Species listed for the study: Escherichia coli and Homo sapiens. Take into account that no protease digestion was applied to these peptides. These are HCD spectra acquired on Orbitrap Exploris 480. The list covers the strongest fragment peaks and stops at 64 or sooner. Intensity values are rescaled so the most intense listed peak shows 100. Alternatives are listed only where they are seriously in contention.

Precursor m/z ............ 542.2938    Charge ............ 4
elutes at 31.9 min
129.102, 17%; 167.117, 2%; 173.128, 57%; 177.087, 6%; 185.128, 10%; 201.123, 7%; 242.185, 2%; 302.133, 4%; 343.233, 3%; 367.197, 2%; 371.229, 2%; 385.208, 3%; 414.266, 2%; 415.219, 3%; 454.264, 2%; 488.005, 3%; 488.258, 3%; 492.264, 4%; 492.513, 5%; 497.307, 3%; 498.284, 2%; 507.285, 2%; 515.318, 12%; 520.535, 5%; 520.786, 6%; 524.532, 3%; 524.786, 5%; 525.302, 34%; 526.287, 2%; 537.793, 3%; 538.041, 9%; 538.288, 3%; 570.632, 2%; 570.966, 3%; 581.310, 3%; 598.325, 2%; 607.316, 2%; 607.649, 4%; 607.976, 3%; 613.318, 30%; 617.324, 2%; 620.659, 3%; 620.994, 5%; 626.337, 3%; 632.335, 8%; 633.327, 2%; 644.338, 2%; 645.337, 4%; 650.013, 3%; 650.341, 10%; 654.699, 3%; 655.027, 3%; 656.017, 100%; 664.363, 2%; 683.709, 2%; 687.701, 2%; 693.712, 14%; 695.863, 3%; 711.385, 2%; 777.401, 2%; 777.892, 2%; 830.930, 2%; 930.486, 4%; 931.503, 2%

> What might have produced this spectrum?
SLKQRYTQSNGRRPFGISA, probability 99%

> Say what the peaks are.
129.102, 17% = unassigned; 167.117, 2% = unassigned; 173.128, 57% = a2; 177.087, 6% = y2; 185.128, 10% = unassigned; 201.123, 7% = b2; 242.185, 2% = internal LK; 302.133, 4% = unassigned; 343.233, 3% = unassigned; 367.197, 2% = unassigned; 371.229, 2% = unassigned; 385.208, 3% = unassigned; 414.266, 2% = unassigned; 415.219, 3% = unassigned; 454.264, 2% = unassigned; 488.005, 3% = unassigned; 488.258, 3% = unassigned; 492.264, 4% = y17++++; 492.513, 5% = y17++++ isotope; 497.307, 3% = unassigned; 498.284, 2% = unassigned; 507.285, 2% = unassigned; 515.318, 12% = unassigned; 520.535, 5% = y18++++; 520.786, 6% = y18++++ isotope; 524.532, 3% = unassigned; 524.786, 5% = unassigned; 525.302, 34% = unassigned; 526.287, 2% = unassigned; 537.793, 3% = y10++; 538.041, 9% = p-NH3++++; 538.288, 3% = p-NH3++++ isotope; 570.632, 2% = y15+++; 570.966, 3% = y15+++ isotope; 581.310, 3% = y11++; 598.325, 2% = unassigned; 607.316, 2% = unassigned; 607.649, 4% = unassigned; 607.976, 3% = unassigned; 613.318, 30% = y16+++; 617.324, 2% = unassigned; 620.659, 3% = unassigned; 620.994, 5% = unassigned; 626.337, 3% = b16+++; 632.335, 8% = unassigned; 633.327, 2% = unassigned; 644.338, 2% = unassigned; 645.337, 4% = y12++; 650.013, 3% = unassigned; 650.341, 10% = unassigned; 654.699, 3% = unassigned; 655.027, 3% = unassigned; 656.017, 100% = y17+++; 664.363, 2% = unassigned; 683.709, 2% = unassigned; 687.701, 2% = unassigned; 693.712, 14% = y18+++; 695.863, 3% = y13++; 711.385, 2% = unassigned; 777.401, 2% = y14++; 777.892, 2% = unassigned; 830.930, 2% = unassigned; 930.486, 4% = b16-NH3++; 931.503, 2% = unassigned